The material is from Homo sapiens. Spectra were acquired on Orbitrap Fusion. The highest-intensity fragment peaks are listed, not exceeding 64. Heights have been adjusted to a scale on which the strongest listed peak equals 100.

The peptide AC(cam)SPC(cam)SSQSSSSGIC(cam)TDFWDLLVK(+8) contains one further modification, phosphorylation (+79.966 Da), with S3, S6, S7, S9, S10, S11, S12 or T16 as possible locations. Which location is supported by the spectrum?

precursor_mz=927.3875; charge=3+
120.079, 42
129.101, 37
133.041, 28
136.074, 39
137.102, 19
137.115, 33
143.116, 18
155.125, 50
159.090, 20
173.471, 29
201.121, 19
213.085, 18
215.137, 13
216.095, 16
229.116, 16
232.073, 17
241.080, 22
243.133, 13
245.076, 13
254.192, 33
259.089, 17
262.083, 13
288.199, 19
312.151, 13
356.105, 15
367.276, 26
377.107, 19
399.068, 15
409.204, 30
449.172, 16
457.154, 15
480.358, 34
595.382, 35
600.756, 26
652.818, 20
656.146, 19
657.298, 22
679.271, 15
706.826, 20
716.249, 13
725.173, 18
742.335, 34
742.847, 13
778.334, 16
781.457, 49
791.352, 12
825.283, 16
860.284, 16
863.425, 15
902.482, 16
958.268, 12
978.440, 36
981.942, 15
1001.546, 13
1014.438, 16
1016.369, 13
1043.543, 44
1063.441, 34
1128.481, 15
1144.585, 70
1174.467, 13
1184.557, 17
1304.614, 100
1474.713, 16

The observation of b3 at 399.068 and b5 at 656.146 is consistent with S3 and inconsistent with S6. The modification must be on S3, not on S7, to fit b3 at 399.068 and b5 at 656.146. Ion(s) b3 at 399.068, b5 at 656.146 and b8 at 958.268: match for S3, no match for S9. The modification resides on S3; written in full, AC(cam)S(ph)PC(cam)SSQSSSSGIC(cam)TDFWDLLVK(+8).

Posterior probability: 95%
Peaks accounted for:
imm. F 120.079
imm. C(cam) 133.041
y1-H2O 137.115
y1 155.125
imm. W 159.090
internal DL-CO 201.121
internal SQ 216.095
internal DL 229.116
b2 232.073
y2 254.192
internal C(cam)T 262.083
y3 367.276
internal C(cam)TD 377.107
b3 399.068
internal DFW 449.172
y4 480.358
y5 595.382
y10++ 652.818
b5 656.146
b6-H2O 725.173
y6 781.457
b8-H3PO4 860.284
b8 958.268
y8 1043.543
y9 1144.585
y10 1304.614
y12 1474.713